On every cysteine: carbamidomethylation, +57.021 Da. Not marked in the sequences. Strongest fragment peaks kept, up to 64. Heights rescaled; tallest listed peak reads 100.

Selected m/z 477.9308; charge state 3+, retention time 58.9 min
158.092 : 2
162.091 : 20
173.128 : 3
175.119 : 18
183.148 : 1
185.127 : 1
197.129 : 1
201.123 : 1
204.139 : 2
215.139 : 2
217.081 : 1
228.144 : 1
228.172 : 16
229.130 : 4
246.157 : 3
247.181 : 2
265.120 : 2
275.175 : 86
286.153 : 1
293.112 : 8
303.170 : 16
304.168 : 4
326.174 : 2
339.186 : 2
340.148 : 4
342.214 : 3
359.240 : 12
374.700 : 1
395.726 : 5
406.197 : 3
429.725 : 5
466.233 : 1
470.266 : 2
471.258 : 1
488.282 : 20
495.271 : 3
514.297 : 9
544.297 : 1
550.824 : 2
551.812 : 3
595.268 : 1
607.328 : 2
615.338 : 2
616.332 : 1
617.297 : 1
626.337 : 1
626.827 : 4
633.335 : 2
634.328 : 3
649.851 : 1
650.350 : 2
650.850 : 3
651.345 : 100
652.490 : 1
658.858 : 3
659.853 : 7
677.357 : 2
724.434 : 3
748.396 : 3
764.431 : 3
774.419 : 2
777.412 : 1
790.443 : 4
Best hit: LSELIQPLPLER with an aluminium ion in place of three protons (+23.958 Da) (unlocalised), probability 0.90
Species: Homo sapiens
Matched peaks:
m/z 158.09: y1-NH3
m/z 173.13: a2
m/z 175.12: y1
m/z 201.12: b2
m/z 326.17: y5²⁺
m/z 374.70: y6²⁺
m/z 429.73: y7-H2O²⁺
m/z 495.27: y8²⁺
m/z 551.81: y9²⁺
m/z 607.33: y10-H2O²⁺
m/z 616.33: y10²⁺
m/z 633.34: y5-H2O
m/z 650.85: y11-H2O²⁺
m/z 651.35: y5
m/z 659.85: y11²⁺
m/z 748.40: y6

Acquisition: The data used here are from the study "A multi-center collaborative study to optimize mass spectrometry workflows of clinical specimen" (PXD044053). Species: Homo sapiens. Digestion enzyme: trypsin. Which fragmentation method? HCD.